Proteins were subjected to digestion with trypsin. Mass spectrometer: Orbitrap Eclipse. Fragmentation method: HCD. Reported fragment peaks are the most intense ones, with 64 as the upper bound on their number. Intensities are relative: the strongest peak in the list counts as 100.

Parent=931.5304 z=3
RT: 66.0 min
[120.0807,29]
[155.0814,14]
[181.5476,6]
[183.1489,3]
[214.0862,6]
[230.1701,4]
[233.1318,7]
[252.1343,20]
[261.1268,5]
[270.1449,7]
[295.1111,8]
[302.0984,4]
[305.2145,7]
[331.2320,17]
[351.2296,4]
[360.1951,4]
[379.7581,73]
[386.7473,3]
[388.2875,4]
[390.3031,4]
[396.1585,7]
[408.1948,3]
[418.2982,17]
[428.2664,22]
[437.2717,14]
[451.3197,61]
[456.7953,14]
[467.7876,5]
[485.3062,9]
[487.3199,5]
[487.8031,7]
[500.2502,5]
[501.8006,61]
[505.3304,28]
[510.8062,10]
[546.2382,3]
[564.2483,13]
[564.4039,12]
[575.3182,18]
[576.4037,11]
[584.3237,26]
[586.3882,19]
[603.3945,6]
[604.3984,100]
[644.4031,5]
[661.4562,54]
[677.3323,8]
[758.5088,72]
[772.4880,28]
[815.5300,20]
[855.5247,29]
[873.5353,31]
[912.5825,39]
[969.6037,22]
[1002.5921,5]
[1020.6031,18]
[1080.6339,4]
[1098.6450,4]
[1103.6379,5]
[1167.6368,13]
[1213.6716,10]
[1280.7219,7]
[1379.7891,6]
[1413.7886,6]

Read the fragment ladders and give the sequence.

Given a precursor m/z of 931.5304 and a charge of 3+, the neutral mass equals 2791.569 Da.

y series, C-terminal residue first, counted from water plus a proton (19.018):
y1 451.3197: +432.3019 = K(+304.21)
y2 564.4039: +113.0842 = L/I
y3 661.4562: +97.0523 = P
y4 758.5088: +97.0526 = P
y5 815.5300: +57.0212 = G
y6 912.5825: +97.0525 = P
y7 969.6037: +57.0212 = G
y8 1098.6450: +129.0413 = E
y9 1213.6716: +115.0266 = D
y11 1413.7886: +200.1170 = possibly L/I + S, or T + V (order not shown)
Intact peptide (MH+) less the final y ion: 1378.79 = a stretch that the mass alone does not identify

b series from the N-terminal end, starting value H+ (1.007):
b1 418.2982: +417.2909 = L/I with the terminal +304.21
b2 505.3304: +87.0322 = S
b3 604.3984: +99.0680 = V
b5 772.4880: +168.0896 = possibly A + P (order not shown)
b6 873.5353: +101.0473 = T
b7 1020.6031: +147.0678 = F
b8 1167.6368: +147.0337 = M(+15.99)
b9 1280.7219: +113.0851 = L/I
b10 1379.7891: +99.0672 = V

What the steps support is [TMTpro]-LSV(168.0896 Da)TFM[Oxidation]LV(200.1170 Da)DEGPGPPLK[TMTpro]; they leave the rest open. Leu and Ile weigh the same, so both are written L.

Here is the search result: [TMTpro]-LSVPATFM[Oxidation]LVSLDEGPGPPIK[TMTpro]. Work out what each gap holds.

The gap of 168.0896 is PA, calculated 168.090.
The gap of 200.1170 is SL, calculated 200.116.
The peptide's calculated mass is 2791.569 Da.

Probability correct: 99%
Identified fragments: b3 604.3984 | y4 2+ 379.7581 | y4 758.5088 | y1 451.3197 | y3 661.4562 | y6 912.5825 | b6 873.5353 | b6-H2O 855.5247 | immonium F 120.0807 | b2 505.3304 | b5 772.4880 | y7 969.6037 | y5 815.5300 | internal PGP 252.1343 | b3-H2O 586.3882 | b7 1020.6031 | y3 2+ 331.2320 | b1 418.2982 | y6 2+ 456.7953 | internal GP 155.0814 | internal PATFM[Oxidation] 564.2483 | b8 1167.6368 | y2 564.4039 | a3 576.4037 | y9 1213.6716 | y7 2+ 485.3062 | internal FM[Oxidation] 295.1111 | internal PATFM[Oxidation]L 677.3323 | internal M[Oxidation]L-CO 233.1318 | intact tag 305.2145 | internal TFM[Oxidation] 396.1585 | internal PAT 270.1449 | b9 1280.7219 | y11 1413.7886 | b10 1379.7891 | b2-H2O 487.3199 | internal M[Oxidation]L 261.1268 | b7-H2O 1002.5921 | b8-CH4SO 1103.6379 | y8 1098.6450 | internal DEG 302.0984 | y8-H2O 1080.6339 | internal M[Oxidation]LV 360.1951 | a1 390.3031 | internal FM[Oxidation]L 408.1948